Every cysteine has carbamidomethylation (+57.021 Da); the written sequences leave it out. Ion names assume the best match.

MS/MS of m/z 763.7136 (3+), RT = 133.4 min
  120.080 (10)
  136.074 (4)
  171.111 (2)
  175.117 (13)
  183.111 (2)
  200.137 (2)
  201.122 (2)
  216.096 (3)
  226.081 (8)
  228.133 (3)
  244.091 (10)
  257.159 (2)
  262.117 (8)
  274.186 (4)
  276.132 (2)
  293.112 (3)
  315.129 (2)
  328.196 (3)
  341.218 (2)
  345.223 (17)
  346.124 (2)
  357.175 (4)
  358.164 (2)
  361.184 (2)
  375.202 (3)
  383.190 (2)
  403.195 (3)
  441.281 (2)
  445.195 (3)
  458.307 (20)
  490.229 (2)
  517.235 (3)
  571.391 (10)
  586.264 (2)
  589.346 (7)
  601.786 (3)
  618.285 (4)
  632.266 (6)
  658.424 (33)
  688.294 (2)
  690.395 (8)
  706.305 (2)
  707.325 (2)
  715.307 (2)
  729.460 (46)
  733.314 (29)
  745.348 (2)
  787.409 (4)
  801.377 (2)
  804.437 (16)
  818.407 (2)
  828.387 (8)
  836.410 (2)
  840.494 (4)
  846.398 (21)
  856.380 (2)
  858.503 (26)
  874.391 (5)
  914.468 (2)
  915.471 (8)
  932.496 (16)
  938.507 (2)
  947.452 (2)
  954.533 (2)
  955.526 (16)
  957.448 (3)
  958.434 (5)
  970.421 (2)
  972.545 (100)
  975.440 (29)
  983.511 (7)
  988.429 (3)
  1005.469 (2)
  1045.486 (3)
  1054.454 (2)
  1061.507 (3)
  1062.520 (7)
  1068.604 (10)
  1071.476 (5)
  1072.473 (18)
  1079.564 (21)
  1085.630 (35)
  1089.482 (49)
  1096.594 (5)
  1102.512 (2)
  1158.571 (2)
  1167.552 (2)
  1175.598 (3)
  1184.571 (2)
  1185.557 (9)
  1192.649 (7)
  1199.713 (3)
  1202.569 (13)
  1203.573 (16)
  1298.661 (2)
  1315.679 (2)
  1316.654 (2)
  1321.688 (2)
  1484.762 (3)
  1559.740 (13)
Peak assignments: 120.08 [immonium F]; 136.07 [immonium Y]; 175.12 [y1]; 262.12 [b2]; 328.20 [y2-NH3]; 345.22 [y2]; 346.12 [SEE internal]; 361.18 [b3]; 441.28 [y3-NH3]; 445.20 [VSEE internal]; 458.31 [y3]; 589.35 [y4]; 688.29 [b6-H2O]; 690.40 [y5]; 706.31 [b6]; 787.41 [y6-NH3]; 804.44 [y6]; 915.47 [y7-NH3]; 932.50 [y7]; 1079.56 [y8]; 1192.65 [y9]; 1321.69 [y10]; 1484.76 [y11]
Candidates, best first: {"FNVSEEVYEIFQNTMLK[+42.0106]R": 0.90}
Modifications: acetylation on K17
Formula: C103H157N25O32S
Monoisotopic mass: 2288.1147 Da
Mass error: +1.9 ppm
Cleavages seen: 14 of 17
Protein: Transketolase (tkt, P66962)
Residues: 285-302
Species: Staphylococcus aureus
Residues the ladder does not order: F1-N2, S4-E6

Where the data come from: Source species: Staphylococcus aureus. Digestion protease: trypsin. Which instrument? Orbitrap Fusion Lumos.